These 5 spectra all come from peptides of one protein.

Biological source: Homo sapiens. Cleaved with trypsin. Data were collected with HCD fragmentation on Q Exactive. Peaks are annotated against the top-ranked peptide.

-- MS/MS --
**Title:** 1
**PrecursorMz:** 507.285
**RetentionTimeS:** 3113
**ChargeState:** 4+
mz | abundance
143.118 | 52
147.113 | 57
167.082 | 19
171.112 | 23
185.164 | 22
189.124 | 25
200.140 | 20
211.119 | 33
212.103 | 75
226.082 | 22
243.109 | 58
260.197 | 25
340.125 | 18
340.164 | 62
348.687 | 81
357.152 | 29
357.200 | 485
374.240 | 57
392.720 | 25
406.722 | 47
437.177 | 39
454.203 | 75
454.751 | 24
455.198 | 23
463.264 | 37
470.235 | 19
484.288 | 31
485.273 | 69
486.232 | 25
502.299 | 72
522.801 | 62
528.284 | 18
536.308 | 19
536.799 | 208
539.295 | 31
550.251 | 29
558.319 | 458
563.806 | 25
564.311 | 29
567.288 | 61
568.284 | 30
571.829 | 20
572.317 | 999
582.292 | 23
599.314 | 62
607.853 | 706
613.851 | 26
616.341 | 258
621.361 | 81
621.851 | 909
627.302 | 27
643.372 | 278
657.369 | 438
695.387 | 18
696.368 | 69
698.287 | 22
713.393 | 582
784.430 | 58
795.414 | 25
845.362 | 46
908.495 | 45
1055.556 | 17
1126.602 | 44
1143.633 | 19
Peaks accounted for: b10 2+ = 572.32; b11 2+ = 621.85; y11 2+ = 607.85; y6 = 713.39; y6 2+ = 357.20; b12 2+ = 657.37; y5 = 616.34; b9 2+ = 536.80; y6-NH3 2+ = 348.69; int. PNQN = 454.20; int. PN = 212.10; y4 = 502.30; y6-NH3 = 696.37; y4-NH3 = 485.27; y5-NH3 = 599.31; b3-NH3 = 340.16; int. PNQNL = 567.29; int. NQ = 243.11; y7 = 784.43; y3 = 374.24; y1 = 147.11; int. GI-CO = 143.12; b7 2+ = 406.72; b8-NH3 = 908.50; b10-NH3 = 1126.60; b8 2+ = 463.26; b2-NH3 = 211.12; y4-H2O = 484.29; b10-NH3 2+ iso1 = 564.31; int. NQN = 357.15; b7-NH3 = 795.41; y7 2+ = 392.72; b10-NH3 2+ = 563.81; y2 = 260.20; b4 = 486.23; b8-NH3 2+ = 454.75; int. GI = 171.11; b10 = 1143.63; int. NQNL = 470.24; b9-NH3 2+ = 528.28; b9-NH3 = 1055.56
Leading candidate: AREEGIRLFAVAPNQNLK, 0.99

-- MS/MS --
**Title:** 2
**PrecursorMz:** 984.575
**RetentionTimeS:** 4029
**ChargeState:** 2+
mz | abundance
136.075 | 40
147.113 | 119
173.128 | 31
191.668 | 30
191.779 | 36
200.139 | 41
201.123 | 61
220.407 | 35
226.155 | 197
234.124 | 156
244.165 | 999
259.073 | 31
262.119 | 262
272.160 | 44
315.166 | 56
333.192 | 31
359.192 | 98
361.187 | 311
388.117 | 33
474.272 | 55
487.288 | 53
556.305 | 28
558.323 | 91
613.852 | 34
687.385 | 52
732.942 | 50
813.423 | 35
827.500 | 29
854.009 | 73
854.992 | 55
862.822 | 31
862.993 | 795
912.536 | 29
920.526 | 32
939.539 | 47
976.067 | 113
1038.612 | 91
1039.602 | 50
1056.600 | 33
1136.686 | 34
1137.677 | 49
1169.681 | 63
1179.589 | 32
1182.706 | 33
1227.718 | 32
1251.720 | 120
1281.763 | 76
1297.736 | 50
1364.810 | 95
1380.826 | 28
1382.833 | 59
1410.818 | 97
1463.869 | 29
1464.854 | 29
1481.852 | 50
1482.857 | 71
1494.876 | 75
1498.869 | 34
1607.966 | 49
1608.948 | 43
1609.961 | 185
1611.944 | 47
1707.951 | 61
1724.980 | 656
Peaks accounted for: y2 = 244.17; b16 2+ = 862.99; b16 = 1724.98; b3 = 361.19; b2 = 262.12; y2-H2O = 226.16; b15 = 1609.96; a2 = 234.12; y1 = 147.11; p-NH3 2+ = 976.07; y3 = 359.19; b13 = 1410.82; y5 = 558.32; y12 = 1281.76; y14 = 1494.88; y16 2+ = 854.01; b14 iso1 = 1482.86; b10 = 1169.68; b16-NH3 = 1707.95; a13 = 1382.83; int. AKD = 315.17; b4 = 474.27; y4 = 487.29; b6 = 687.39; b12 = 1297.74; b14 = 1481.85; y15 = 1607.97; int. AK = 200.14; b11 2+ = 613.85; b9 = 1056.60; y11 = 1182.71; a3 = 333.19; y13 = 1380.83
Leading candidate: NFVINVVNRLGAIAKDPK, 0.99

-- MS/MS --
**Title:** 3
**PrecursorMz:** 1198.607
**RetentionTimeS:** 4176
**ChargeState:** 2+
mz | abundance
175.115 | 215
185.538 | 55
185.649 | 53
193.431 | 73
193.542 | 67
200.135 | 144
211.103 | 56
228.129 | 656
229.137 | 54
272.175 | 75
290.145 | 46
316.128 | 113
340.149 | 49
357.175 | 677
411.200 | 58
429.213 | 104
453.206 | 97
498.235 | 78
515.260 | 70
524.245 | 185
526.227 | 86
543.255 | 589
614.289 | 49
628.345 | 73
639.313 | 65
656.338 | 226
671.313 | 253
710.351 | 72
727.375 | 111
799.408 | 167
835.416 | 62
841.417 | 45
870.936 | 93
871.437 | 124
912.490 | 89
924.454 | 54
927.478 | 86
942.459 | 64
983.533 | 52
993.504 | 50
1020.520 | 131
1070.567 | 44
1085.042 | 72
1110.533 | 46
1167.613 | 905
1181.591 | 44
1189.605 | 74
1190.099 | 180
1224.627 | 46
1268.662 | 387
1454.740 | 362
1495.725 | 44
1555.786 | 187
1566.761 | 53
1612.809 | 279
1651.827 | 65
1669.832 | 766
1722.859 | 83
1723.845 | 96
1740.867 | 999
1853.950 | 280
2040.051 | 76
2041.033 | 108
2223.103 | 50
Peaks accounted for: y16 = 1740.87; y10 = 1167.61; y15 = 1669.83; b3 = 357.18; b4 = 543.26; y11 = 1268.66; y12 = 1454.74; y17 = 1853.95; y14 = 1612.81; y5 = 671.31; b5 = 656.34; y13 = 1555.79; y4 = 524.25; p-NH3 2+ = 1190.10; y6 = 799.41; y18 2+ = 1020.52; y16 2+ iso1 = 871.44; int. EW = 316.13; b6 = 727.38; int. LEW = 429.21; y3 = 453.21; y16-NH3 = 1723.85; y16 2+ = 870.94; y7 = 912.49; b4-NH3 = 526.23; y17 2+ = 927.48; y16-H2O = 1722.86; p-H2O 2+ = 1189.61; a5 = 628.35; y19 2+ = 1085.04; b6-NH3 = 710.35; a4 = 515.26; b5-NH3 = 639.31; y15-H2O = 1651.83; b9 = 942.46; y15 2+ = 835.42; int. LEW-H2O = 411.20; b9-H2O = 924.45; y8 = 983.53; b3-NH3 = 340.15; b10-H2O = 1110.53; y2 = 290.15; b8 = 841.42; y9 = 1070.57
Leading candidate: NLEWIAGGTWTPSALKFAYDR, 0.99

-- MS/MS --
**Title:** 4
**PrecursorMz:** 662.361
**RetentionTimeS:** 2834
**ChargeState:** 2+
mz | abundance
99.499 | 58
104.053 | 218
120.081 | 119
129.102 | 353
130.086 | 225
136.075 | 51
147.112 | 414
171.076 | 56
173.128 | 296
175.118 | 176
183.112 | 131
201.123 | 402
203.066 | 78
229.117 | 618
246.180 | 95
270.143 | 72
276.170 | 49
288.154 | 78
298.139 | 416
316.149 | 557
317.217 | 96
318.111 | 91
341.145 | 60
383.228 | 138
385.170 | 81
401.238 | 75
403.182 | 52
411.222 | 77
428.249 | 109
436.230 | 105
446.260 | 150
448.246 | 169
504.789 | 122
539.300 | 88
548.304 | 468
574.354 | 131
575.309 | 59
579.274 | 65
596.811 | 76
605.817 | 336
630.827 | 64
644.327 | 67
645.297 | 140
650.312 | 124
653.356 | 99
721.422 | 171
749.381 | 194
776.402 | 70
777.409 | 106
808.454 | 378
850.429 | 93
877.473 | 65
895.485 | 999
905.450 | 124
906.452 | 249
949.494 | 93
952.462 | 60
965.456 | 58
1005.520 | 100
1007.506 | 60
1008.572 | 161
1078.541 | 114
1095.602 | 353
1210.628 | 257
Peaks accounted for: y8 = 895.49; b2 = 229.12; b3 = 316.15; y10 2+ = 548.30; b3-H2O = 298.14; y1 = 147.11; a2 = 201.12; y7 = 808.45; y10 = 1095.60; y1-H2O = 129.10; y11 2+ = 605.82; y11 = 1210.63; y1-NH3 = 130.09; y6 = 721.42; y8 2+ = 448.25; y9 = 1008.57; y4 = 446.26; y5 = 574.35; y9 2+ = 504.79; F immonium = 120.08; b10 = 1078.54; y4-H2O = 428.25; p-H2O 2+ = 653.36; y3 = 317.22; y2 = 246.18; y10-H2O 2+ = 539.30; int. DS = 203.07; a3 = 288.15; b4-H2O = 411.22; y11-H2O 2+ = 596.81; y8-H2O = 877.47; b9 = 1007.51; int. DSLS = 403.18; int. FK = 276.17
Leading candidate: IDSLSSFKEAVK, 0.99

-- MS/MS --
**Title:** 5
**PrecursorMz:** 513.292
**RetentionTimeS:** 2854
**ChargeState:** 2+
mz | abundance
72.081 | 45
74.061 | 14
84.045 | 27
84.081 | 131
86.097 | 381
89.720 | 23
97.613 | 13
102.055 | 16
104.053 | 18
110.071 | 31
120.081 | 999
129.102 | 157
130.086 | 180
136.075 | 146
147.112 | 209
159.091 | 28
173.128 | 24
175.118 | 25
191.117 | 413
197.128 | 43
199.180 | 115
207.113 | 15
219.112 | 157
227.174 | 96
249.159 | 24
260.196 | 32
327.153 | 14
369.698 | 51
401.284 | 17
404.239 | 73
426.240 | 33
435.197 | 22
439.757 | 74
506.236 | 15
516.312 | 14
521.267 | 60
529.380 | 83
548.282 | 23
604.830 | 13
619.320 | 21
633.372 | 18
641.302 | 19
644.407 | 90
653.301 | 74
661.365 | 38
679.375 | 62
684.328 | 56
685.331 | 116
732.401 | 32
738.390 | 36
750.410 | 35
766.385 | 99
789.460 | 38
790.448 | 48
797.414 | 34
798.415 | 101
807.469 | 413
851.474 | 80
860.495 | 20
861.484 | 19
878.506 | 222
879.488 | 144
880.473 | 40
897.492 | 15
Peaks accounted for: F immonium = 120.08; y6 = 807.47; a2 = 191.12; L/I immonium = 86.10; y7 = 878.51; y1 = 147.11; y1-NH3 = 130.09; b2 = 219.11; y1-H2O = 129.10; Y immonium = 136.08; K-NH3 immonium = 84.08; int. LI-CO = 199.18; b6 = 766.39; int. LI = 227.17; y5 = 644.41; y4 = 529.38; y7 2+ = 439.76; b5 = 653.30; y6 2+ = 404.24; y6-NH3 = 790.45; y6-H2O = 789.46; a6 = 738.39; y2 = 260.20; int. YDRL = 548.28; int. YDR = 435.20; y7-H2O = 860.50; y7-NH3 = 861.48; int. AYDR = 506.24; b5 2+ = 327.15
Leading candidate: FAYDRLIK, 0.99

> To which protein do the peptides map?
Collagen alpha-2(VI) chain (COL6A2, P12110).

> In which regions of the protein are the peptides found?
AREEGIRLFAVAPNQNLK (180-197), NFVINVVNRLGAIAKDPK (636-653), IDSLSSFKEAVK (681-692), NLEWIAGGTWTPSALKFAYDR (693-713), FAYDRLIK (709-716).

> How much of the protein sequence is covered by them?
72 out of 1019 residues (7%).